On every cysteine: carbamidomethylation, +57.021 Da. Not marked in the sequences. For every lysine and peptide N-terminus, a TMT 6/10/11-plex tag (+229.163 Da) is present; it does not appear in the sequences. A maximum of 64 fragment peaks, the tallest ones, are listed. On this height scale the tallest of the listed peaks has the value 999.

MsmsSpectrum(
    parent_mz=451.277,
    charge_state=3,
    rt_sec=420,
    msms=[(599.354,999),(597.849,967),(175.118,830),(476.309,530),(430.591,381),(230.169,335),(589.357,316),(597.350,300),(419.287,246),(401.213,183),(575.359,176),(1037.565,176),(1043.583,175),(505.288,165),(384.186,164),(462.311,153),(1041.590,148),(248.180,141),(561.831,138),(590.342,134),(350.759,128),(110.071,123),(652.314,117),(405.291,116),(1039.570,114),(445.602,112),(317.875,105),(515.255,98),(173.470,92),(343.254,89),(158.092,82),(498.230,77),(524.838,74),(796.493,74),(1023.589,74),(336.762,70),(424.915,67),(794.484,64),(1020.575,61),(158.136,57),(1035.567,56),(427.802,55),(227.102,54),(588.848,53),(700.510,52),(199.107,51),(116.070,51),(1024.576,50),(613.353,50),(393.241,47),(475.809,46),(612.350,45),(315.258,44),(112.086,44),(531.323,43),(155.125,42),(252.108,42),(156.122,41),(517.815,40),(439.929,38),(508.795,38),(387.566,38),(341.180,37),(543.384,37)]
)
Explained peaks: y1 (175.118); y3 (401.213); y4 (515.255); y5 (652.314); y6++ (505.288); b1 (343.254); b2 (700.510); b2++ (350.759); b3++ (419.287); b4++ (476.309); b5++ (524.838); b6++ (589.357); y1-NH3 (158.092); y3-NH3 (384.186); y4-NH3 (498.230); a1 (315.258); precursor-NH3+++ (445.602); imm(H) (110.071); imm(R-NH3) (112.086); whole tag (230.169)
Shortlist: {"LKHNPER": "99%"}
Chemical formula: C54[13C]8H104N16[15N]2O15
Explained intensity: 40%
Bond coverage: 6 of 6
Protein match: 5-methyltetrahydropteroyltriglutamate-homocysteine S-methyltransferase-like protein (CTHT_0007760, G0RYS8)
Protein's organism: Chaetomium thermophilum
Measured neutral mass: 1350.809 Da
Order not shown by the fragments: none

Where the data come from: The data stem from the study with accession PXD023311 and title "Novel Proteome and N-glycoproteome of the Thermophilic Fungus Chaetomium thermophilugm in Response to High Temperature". Origin (species): Thermochaetoides thermophila. Sample conditions: strain: CGMCC 3.17990; material: mycelium; medium: CCM medium; time: 3 days growth; temperature: 30, 50 and 55 °C mixed in one TMT set; fraction: 17. Protein cleavage by trypsin. Instrument = Q Exactive Plus; fragmentation = HCD.